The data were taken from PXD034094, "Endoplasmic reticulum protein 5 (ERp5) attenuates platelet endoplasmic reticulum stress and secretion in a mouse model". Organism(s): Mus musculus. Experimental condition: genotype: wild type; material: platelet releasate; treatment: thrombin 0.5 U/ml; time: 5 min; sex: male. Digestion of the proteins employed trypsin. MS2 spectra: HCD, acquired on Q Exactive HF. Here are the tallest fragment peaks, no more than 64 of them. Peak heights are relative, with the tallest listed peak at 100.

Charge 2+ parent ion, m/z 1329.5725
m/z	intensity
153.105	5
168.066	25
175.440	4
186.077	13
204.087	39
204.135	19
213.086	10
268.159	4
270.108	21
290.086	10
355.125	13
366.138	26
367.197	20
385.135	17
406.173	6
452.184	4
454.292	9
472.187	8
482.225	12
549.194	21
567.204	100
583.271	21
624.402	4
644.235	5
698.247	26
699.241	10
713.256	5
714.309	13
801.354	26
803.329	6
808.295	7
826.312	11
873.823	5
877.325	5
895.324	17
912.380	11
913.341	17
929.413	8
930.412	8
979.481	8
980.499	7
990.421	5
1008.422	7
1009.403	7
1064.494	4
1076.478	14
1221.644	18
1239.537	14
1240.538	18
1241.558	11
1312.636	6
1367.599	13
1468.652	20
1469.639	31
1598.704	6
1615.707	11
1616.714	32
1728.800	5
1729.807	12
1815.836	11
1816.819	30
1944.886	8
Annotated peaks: y2 (204.135), y3 (367.197), y4 (482.225), y5 (583.271), y6 (714.309), y7 (801.354), y8 (929.413), y9 (1076.478), y10 (1239.537), y11 (1367.599), y12 (1468.652), y13 (1615.707), y14 (1728.800), y15 (1815.836), y8-NH3 (912.380), y13-NH3 (1598.704), b4-NH3 (355.125), b5-NH3 (452.184), b6-NH3 (567.204), b7-NH3 (698.247), b8-NH3 (826.312), b9-NH3 (913.341), int(PD) (213.086), int(DGP) (270.108), int(DGPD) (385.135), int(PDMQ) (472.187), y8 isotope (930.412), y10 isotope (1240.538)
Possible sequences:
- QADGPDMQSLFTQYFQSMTDYGK: very strong
Elemental formula: C116H168N28O40S2; Monoisotopic mass: 2657.1414 Da; Mass error: -4.1 ppm; Explained intensity: 54%; Protein: Apolipoprotein A-II (Apoa2, P09813); Protein positions: 24-46; Order not shown by the fragments: Q1-Q8, G22-K23